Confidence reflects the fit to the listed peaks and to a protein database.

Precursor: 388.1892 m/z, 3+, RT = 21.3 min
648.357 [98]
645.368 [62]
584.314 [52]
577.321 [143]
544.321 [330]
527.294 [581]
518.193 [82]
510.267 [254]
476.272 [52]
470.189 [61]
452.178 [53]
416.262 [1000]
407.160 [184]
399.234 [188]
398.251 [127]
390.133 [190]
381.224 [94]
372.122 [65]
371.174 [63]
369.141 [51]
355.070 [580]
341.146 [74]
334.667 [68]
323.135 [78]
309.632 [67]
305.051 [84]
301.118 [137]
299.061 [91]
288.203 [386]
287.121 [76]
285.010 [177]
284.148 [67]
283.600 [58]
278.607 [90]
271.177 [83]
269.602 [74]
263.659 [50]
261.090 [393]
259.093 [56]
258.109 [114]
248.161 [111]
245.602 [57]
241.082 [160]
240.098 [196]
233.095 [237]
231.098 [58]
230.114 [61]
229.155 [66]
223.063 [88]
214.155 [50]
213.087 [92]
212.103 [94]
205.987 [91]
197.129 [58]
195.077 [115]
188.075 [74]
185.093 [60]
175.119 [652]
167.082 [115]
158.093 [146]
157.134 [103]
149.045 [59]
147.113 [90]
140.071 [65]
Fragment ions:
175.119 → y1 +R
288.203 → y2 +I
416.262 → y3 +Q
544.321 → y4 +Q
645.368 → y5 +T
261.090 → b2 +ME
390.133 → b3 +E
518.193 → b4 +Q
158.093 → y1-NH3
271.177 → y2-NH3
398.251 → y3-H2O
399.234 → y3-NH3
527.294 → y4-NH3
372.122 → b3-H2O
233.095 → a2
212.103 → int QT-H2O
230.114 → int QT
231.098 → int EE-CO
240.098 → int EQ-H2O
241.082 → int EE-H2O
258.109 → int EQ
259.093 → int EE
Assignment: MEEQTQQIR (secure)
Mods: none
Chemical formula: C46H79N15O18S
Precursor mass error: +0.8 ppm
Matched intensity: 56%
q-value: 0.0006
Stretches of unproven order: M1-E2

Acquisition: This sample is of Mus musculus origin. The study tests how amyloid pathology in the 5xFAD Alzheimer's disease mouse model changes the cerebrospinal fluid proteome, using an improved CSF collection method. CSF from 7-month-old 5xFAD mice and wild-type littermates (n = 5 each) was analysed by label-free LC-MS/MS with both data-dependent and data-independent acquisition. Sample details: material: cerebrospinal fluid. The digesting enzyme was trypsin. Spectra were acquired by HCD fragmentation; the instrument was Q Exactive HF.